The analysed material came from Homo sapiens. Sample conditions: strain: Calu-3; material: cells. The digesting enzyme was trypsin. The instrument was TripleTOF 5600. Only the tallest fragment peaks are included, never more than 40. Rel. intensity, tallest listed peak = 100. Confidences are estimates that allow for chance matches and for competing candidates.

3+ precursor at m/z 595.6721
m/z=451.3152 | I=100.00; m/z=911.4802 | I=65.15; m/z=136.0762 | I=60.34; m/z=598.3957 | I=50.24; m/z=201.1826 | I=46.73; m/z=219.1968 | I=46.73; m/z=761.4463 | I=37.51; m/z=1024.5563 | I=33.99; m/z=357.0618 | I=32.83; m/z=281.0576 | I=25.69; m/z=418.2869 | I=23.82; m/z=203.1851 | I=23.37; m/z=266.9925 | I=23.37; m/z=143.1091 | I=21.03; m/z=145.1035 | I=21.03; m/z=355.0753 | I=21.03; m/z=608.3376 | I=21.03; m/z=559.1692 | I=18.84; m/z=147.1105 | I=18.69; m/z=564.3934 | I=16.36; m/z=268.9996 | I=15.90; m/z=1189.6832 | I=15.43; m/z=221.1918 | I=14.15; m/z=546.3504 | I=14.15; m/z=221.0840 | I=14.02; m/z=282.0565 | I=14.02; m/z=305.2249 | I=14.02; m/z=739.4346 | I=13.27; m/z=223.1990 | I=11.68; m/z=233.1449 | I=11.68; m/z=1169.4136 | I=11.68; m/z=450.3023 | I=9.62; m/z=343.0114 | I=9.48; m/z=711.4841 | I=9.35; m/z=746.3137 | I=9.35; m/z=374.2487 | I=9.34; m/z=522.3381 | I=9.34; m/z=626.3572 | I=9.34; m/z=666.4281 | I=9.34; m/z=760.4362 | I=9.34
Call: (+304.21)-SFSLGDIYFK(+304.21) (99%)
Modifications: an iTRAQ 8-plex tag on the N-terminus and an iTRAQ 8-plex tag on K10; Calculated monoisotopic mass: 1783.9970 Da; Precursor mass error: -1.4 ppm; Intensity explained: 41%; Neutral mass: 1783.994 Da; Residues the ladder does not order: S1-S3, G5-D6
Ions assigned:
451.3152 → y1
911.4802 → b6
136.0762 → immonium Y
598.3957 → y2
761.4463 → y3
1024.5563 → b7
608.3376 → b3-H2O
739.4346 → b4
626.3572 → b3